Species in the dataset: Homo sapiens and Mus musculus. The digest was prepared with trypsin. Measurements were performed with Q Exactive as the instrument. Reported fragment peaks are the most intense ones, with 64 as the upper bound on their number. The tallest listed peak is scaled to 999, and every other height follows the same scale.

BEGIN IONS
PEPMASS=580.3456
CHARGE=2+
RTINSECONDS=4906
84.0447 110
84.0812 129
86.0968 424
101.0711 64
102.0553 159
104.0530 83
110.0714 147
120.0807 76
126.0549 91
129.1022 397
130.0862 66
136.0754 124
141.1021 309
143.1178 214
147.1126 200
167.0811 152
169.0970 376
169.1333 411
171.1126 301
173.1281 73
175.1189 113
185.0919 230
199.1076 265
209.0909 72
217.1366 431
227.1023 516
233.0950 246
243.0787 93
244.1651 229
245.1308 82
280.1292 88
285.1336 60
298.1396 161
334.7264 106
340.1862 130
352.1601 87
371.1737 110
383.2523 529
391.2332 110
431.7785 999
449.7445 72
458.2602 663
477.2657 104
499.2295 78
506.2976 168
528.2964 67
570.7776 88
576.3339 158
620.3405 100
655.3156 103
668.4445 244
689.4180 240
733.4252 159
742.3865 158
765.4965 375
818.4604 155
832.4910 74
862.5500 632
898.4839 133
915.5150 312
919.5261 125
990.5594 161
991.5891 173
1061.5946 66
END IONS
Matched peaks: immonium E-H2O = 84.04, immonium L/I = 86.10, immonium E = 102.06, a2 = 141.10, b2 = 169.10, y1 = 175.12, b3-H2O = 280.13, b3 = 298.14, y6++ = 334.73, y7++ = 383.25, y8++ = 431.78, y6 = 668.44, y7 = 765.50, y8 = 862.55, y9 = 991.59
Match: APEPPPALIVR (0.99)
Modified residues: none
Monoisotopic mass: 1158.6761 Da
Error: +0.5 ppm
Backbone bonds with an ion: 5 of 10
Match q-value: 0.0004
Probably mixed in: LMPEIVATASK [z=2] - y1 = 147.11, b2 = 245.13, y5 = 477.27, y6 = 576.33, y7 = 689.42, y8 = 818.46, y9 = 915.52